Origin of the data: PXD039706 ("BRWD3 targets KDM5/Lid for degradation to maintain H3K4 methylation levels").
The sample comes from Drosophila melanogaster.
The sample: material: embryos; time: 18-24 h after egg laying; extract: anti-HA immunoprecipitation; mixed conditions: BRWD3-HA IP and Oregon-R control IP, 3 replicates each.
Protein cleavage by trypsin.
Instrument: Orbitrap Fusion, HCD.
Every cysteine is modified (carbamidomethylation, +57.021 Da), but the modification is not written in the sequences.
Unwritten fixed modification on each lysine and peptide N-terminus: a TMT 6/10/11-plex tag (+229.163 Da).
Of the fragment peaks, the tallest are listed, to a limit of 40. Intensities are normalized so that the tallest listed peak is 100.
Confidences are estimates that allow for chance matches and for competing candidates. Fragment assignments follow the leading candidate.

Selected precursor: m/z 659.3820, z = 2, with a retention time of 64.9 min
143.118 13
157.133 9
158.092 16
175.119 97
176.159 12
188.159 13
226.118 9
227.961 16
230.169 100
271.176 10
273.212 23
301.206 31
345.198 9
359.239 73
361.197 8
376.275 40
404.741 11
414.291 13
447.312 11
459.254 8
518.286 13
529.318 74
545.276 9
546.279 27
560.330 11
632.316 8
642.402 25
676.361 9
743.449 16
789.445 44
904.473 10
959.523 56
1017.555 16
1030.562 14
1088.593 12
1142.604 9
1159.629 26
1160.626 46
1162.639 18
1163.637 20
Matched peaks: y1 +R (175.119); y3 +AL (359.239); y6 +TTD (676.361); y7 +L (789.445); y8 +D (904.473); y9 +L (1017.555); b1 +A (301.206); b2 +L (414.291); b3 +D (529.318); b4 +L (642.402); b5 +T (743.449); b7 +TD (959.523); b8 +A (1030.562); y1-NH3 (158.092); y2-NH3 (271.176); a1 (273.212); tag ion (230.169)
Likeliest peptide: ALDLTTDALR
Confidence: high, 99%
Other candidates: -
Modifications: only the fixed ones
Elemental formula: C54[13C]4H101N14[15N]O19
Calculated monoisotopic mass: 1316.7503 Da
Precursor error: -0.6 ppm
Cleavages seen: 8 of 9
From protein: Protein farnesyltransferase/geranylgeranyltransferase type-1 subunit alpha (Fnta, Q9VR31)
Organism: Drosophila melanogaster
Precursor neutral mass: 1316.749 Da
Residues whose order the peaks leave open: T6-D7